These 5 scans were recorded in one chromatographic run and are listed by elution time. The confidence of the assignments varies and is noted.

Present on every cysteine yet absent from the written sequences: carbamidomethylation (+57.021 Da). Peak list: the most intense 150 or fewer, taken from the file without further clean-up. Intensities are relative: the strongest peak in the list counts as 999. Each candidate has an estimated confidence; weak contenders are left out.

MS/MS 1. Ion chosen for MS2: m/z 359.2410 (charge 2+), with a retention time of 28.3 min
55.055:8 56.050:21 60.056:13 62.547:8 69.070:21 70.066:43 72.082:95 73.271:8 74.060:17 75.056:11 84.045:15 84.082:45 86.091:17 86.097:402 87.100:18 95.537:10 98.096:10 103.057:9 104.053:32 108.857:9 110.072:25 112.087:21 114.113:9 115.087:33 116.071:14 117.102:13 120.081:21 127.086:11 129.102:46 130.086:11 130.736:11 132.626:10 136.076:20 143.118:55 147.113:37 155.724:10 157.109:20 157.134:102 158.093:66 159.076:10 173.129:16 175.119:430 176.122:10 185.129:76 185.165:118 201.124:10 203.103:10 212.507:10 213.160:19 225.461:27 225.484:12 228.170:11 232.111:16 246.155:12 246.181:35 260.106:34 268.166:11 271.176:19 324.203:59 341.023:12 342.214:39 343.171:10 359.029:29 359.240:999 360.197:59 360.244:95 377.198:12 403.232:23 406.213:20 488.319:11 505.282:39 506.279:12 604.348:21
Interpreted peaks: none
Top candidate: not identified

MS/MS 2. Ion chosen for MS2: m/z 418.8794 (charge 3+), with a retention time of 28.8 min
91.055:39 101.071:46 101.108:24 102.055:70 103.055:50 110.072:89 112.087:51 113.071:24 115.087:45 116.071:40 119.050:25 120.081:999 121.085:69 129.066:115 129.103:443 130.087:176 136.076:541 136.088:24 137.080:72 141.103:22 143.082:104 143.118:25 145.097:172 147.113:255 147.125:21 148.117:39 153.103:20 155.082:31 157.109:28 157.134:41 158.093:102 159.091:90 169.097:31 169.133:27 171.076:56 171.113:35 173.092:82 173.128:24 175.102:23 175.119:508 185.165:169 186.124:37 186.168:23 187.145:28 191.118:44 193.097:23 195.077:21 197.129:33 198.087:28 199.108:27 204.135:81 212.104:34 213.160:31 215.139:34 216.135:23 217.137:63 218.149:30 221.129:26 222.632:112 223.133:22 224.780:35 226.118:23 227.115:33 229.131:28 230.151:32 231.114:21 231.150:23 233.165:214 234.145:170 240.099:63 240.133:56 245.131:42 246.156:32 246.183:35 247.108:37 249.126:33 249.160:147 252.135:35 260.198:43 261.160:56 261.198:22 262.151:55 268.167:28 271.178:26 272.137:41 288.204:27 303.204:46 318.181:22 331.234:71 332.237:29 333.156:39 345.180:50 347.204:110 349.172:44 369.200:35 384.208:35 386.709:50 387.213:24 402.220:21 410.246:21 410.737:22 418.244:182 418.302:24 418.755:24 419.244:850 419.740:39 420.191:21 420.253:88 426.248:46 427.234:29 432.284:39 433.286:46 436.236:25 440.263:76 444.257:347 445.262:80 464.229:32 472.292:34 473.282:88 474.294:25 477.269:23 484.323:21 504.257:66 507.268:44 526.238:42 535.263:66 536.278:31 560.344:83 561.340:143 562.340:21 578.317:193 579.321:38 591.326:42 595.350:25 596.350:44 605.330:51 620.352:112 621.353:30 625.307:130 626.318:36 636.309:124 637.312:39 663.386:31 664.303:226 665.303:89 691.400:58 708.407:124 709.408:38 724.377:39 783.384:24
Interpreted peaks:
y1 175.12
y2 246.16
y3 347.20
y4 444.26
y4++ 222.63
y5 591.33
b4 464.23
b5 535.26
b6 664.30
y1-H2O 157.11
y1-NH3 158.09
y2-NH3 229.13
y4-H2O 426.25
y4-NH3 427.23
b2-NH3 227.12
a5 507.27
a6 636.31
imm. E 102.06
imm. R-NH3 112.09
imm. F 120.08
imm. Y 136.08
imm. F isotope 121.09
imm. Y isotope 137.08
y4++ isotope 223.13
y4 isotope 445.26
a6 isotope 637.31
b6 isotope 665.30
Top candidate: SRGYAEFPTAR
Confidence: 0.95
Bonds covered: 7 of 10

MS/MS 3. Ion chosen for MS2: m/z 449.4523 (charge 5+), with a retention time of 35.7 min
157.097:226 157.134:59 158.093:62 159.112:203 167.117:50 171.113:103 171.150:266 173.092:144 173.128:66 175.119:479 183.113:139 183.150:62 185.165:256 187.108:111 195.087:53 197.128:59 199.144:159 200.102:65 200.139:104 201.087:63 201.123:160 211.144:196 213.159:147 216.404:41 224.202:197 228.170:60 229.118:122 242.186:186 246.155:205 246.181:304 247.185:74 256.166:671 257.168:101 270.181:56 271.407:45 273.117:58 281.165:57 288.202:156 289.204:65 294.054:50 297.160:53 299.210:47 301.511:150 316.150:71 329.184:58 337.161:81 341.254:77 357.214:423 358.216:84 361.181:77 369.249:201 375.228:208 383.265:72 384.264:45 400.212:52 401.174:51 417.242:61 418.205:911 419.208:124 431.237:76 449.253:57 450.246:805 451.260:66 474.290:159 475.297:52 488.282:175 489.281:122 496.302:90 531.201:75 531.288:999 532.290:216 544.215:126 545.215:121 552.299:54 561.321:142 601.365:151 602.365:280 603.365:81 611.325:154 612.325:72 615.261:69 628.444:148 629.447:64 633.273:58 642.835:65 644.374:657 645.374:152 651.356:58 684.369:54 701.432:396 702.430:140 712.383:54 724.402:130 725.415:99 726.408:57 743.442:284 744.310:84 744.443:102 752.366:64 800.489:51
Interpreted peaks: none
Top candidate: not identified

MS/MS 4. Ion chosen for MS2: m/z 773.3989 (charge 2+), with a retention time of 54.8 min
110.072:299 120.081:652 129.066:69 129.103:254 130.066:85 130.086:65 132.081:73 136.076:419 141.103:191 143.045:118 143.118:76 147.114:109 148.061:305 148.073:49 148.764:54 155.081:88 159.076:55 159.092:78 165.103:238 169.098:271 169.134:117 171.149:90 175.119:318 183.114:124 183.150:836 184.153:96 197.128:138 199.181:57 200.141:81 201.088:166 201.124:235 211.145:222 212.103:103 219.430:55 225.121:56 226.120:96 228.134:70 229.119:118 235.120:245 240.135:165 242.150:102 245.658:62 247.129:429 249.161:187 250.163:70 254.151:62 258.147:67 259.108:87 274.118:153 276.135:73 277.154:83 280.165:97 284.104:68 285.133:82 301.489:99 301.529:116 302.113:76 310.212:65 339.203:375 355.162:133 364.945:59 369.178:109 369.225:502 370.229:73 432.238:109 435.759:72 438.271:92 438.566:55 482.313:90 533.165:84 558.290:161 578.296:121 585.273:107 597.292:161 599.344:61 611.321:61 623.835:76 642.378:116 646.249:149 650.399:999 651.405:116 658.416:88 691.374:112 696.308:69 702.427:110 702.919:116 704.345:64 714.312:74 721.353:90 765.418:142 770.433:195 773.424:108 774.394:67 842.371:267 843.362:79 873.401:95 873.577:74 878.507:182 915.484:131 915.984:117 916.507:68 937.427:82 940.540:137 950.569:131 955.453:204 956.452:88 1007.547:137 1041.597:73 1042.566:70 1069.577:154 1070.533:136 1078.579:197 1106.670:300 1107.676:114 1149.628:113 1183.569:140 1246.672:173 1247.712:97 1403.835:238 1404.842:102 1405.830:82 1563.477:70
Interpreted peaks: none
Top candidate: unidentified
Seems to contain ions of: RFQPIQVAEPSLPHTIEILK/3 at m/z 772.78, with y1 147.11, b3 432.24, b6 770.43, b8 940.54, y8 950.57, b9 1069.58

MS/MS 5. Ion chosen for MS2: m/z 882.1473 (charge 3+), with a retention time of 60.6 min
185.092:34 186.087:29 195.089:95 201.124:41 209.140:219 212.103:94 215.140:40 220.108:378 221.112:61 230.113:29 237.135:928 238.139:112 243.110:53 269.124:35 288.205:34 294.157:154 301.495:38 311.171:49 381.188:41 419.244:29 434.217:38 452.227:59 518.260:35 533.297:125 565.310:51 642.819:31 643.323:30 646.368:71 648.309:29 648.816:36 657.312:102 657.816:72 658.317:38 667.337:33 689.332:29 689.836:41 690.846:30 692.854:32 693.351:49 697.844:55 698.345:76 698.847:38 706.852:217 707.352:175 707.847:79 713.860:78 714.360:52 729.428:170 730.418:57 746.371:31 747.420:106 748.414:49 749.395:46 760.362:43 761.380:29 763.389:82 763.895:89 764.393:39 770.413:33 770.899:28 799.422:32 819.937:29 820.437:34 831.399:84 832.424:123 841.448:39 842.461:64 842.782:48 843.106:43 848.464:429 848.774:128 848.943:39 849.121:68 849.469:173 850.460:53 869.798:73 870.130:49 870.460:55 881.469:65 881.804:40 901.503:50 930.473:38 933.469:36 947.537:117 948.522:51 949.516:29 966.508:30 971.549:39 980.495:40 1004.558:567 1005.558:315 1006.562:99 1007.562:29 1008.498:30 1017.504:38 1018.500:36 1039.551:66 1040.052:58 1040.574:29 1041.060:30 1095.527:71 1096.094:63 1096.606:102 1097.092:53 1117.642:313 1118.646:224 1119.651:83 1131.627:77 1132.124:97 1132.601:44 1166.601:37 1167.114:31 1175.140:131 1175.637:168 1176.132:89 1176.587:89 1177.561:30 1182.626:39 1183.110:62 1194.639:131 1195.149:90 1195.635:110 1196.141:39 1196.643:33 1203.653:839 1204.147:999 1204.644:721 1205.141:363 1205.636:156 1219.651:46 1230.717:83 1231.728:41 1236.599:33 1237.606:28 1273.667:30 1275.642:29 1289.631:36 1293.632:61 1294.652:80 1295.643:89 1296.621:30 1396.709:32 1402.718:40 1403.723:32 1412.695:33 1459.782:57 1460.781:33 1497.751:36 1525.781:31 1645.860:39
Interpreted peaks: none
Top candidate: none found

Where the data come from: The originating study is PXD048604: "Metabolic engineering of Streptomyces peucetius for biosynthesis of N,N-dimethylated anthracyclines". The material is from Streptomyces peucetius subsp. caesius. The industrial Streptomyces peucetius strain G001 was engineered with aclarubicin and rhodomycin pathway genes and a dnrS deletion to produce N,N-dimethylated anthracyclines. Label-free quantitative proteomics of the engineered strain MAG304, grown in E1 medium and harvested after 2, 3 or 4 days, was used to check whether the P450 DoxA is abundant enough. Digestion of the proteins employed trypsin. Recorded with HCD fragmentation (instrument: Q Exactive HF).